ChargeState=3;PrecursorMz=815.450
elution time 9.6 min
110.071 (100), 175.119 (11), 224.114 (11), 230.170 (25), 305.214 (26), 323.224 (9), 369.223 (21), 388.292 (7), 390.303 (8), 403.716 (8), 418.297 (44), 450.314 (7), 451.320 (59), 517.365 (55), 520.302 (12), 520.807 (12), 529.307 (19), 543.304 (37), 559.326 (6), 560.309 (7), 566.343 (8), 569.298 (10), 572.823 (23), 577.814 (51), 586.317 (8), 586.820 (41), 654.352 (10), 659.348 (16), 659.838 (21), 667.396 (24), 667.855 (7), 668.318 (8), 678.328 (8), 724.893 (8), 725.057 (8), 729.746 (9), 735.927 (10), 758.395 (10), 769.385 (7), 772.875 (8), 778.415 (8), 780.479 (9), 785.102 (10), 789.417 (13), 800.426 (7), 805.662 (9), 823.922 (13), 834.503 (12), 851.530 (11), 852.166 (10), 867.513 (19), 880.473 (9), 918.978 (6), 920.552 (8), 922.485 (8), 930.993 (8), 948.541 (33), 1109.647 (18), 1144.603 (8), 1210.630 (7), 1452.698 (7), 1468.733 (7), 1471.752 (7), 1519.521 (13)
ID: (tmtpro)-LVPYGNHSYLESLTDK(tmtpro) [99%]
Mods: a TMTpro tag on the N-terminus and a TMTpro tag on K16; Formula: C99[13C]14H176N22[15N]4O33; Theoretical neutral mass: 2443.3244 Da; Matched intensity: 62%; Cleavages seen: 13 of 15; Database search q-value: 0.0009; From protein: Beclin-1 (BECN1, Q14457); Location: 330-345; Protein's organism: Homo sapiens; Residues the ladder does not order: P3-G5
Fragment matches:
y1	451.320
y2	566.343
y3	667.396
y4	780.479
y5	867.513
y7	1109.647
b1	418.297
b2	517.365
b5	834.503
b6	948.541
b7^2	543.304
b8^2	586.820
b10^2	724.893
b11^2	789.417
b8-H2O^2	577.814
b9-H2O^2	659.348
b9-NH3^2	659.838
b12-H2O^2	823.922
b13-H2O^2	880.473
b14-H2O^2	930.993
a1	390.303
a6	920.552
immonium H	110.071
whole tag	305.214

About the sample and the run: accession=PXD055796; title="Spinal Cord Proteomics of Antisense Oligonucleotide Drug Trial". Biological source: Homo sapiens. Recorded for this sample: run type: fraction series; material: spinal cord tissue; extract: high-pH reversed-phase peptide fraction; fraction: 06. Protein digestion was performed with trypsin. Mass spectrometer Orbitrap Astral, fragmentation HCD.